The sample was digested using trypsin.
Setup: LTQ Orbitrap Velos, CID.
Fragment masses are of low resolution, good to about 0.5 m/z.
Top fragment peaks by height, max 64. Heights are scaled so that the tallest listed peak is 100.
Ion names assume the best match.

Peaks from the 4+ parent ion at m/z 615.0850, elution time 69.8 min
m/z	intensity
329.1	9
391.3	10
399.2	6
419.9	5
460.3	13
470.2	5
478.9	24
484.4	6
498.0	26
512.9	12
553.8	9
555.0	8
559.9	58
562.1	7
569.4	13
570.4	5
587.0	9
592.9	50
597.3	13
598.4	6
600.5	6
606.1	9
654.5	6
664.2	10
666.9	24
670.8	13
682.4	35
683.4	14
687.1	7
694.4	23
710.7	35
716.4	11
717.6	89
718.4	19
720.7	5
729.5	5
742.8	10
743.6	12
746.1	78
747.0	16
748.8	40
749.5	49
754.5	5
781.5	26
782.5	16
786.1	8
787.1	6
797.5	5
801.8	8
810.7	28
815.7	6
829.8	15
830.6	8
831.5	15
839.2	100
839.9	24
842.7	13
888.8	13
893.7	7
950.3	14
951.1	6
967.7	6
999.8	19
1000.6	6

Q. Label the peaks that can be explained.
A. 329.1 is y3; 460.3 is y4; 717.6 is y13^2; 478.9 is y13^3; 746.1 is y14^2; 810.7 is y15^2; 839.2 is y16^2; 559.9 is y16^3; 888.8 is y17^2; 592.9 is y17^3; 716.4 is y21^3; 749.5 is y22^3; 569.4 is b6; 682.4 is b7; 781.5 is b8; 967.7 is b10; 710.7 is b15^2; 893.7 is b18^2; 950.3 is b19^2; 999.8 is b20^2; 570.4 is b6 iso1; 683.4 is b7 iso1; 782.5 is b8 iso1

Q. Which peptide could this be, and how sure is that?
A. VLVGEALVGEGPEVAHIDLVMGPR (near certain)

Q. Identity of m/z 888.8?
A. m/z 888.8 is y17^2: the last 17 residues (VGEGPEVAHIDLVMGPR), charge 2+.

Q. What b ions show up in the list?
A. b6, b7, b8, b10, b15, b18, b19 and b20.